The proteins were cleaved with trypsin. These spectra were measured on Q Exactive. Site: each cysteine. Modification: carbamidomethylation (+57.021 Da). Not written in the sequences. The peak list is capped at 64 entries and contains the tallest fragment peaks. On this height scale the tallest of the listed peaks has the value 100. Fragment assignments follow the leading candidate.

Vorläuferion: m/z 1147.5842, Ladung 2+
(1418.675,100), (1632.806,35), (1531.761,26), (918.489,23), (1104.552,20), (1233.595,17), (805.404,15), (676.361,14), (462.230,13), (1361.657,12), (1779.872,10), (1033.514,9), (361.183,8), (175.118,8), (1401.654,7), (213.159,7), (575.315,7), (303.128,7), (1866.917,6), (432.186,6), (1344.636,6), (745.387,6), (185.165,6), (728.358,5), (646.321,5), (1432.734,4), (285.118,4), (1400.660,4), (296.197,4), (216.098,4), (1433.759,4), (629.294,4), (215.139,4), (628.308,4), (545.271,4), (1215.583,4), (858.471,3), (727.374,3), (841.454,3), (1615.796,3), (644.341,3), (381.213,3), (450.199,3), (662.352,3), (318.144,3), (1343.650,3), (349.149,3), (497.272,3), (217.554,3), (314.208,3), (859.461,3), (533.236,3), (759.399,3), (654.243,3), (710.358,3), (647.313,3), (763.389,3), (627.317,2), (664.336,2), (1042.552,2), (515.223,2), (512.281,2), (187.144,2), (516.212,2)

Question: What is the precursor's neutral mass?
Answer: In daltons, 2293.154, from (m/z − 1.00728) × 2.

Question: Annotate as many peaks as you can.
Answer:
m/z 175.118: y1
m/z 361.183: y3
m/z 462.230: y4
m/z 575.315: y5
m/z 676.361: y6
m/z 805.404: y7
m/z 918.489: y8
m/z 1033.514: y9
m/z 1104.552: y10
m/z 1233.595: y11
m/z 1361.657: y12
m/z 1418.675: y13
m/z 1531.761: y14
m/z 1632.806: y15
m/z 1779.872: y16
m/z 1866.917: y17
m/z 213.159: b2
m/z 314.208: b3
m/z 662.352: b6
m/z 1215.583: y11-H2O
m/z 1343.650: y12-H2O
m/z 1344.636: y12-NH3
m/z 1400.660: y13-H2O
m/z 1401.654: y13-NH3
m/z 296.197: b3-H2O
m/z 497.272: b5-H2O
m/z 644.341: b6-H2O
m/z 745.387: b7-H2O
m/z 858.471: b8-H2O
m/z 859.461: b8-NH3
m/z 185.165: a2
m/z 187.144: LT-CO internal
m/z 215.139: LT internal
m/z 216.098: TN internal
m/z 285.118: TNS-H2O internal
m/z 303.128: TNS internal
m/z 349.149: NSF internal
m/z 450.199: TNSF internal

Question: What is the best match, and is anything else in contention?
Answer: VLTNSFTIGQEADIETLTGER (almost certain, 99%)

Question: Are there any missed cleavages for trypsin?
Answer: Zero.

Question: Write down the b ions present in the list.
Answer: b2, b3 and b6.

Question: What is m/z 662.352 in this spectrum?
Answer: The ion observed at m/z 662.352 is b6. It represents the first 6 residues (VLTNSF), charge 1+.